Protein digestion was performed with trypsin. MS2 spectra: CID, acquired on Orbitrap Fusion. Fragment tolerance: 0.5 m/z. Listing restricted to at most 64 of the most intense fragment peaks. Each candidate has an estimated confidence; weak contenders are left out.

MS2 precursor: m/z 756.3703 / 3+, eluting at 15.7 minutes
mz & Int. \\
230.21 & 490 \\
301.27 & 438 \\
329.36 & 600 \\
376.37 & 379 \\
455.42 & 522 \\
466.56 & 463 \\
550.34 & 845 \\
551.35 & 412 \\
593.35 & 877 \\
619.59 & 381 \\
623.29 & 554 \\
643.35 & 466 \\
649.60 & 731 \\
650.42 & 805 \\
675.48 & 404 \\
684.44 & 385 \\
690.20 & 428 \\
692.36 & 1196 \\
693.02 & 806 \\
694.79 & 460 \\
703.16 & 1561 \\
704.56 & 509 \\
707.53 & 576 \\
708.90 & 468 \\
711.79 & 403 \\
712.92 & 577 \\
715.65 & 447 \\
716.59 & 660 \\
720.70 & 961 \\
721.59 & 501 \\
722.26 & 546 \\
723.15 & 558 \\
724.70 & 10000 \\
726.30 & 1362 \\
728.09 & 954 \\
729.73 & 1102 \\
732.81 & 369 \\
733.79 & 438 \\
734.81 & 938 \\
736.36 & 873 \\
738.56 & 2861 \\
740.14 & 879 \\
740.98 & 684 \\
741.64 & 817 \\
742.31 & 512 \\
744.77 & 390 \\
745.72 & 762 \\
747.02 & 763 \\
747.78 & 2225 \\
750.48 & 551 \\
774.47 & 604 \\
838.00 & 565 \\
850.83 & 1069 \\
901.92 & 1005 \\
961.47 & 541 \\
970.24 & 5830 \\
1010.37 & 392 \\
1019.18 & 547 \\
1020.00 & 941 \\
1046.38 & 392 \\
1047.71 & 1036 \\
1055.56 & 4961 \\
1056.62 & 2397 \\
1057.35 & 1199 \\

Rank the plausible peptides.
(+229.16)-VHTGERPYEC(+57.02)SEC(+57.02)GK(+229.16) (almost certain, 99%)

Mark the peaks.
301.27: a1 | 329.36: b1 | 376.37: y1 | 593.35: y3 | 722.26: y4 | 729.73: b10 2+ | 838.00: b12 2+ | 850.83: y12 2+ | 970.24: y14 2+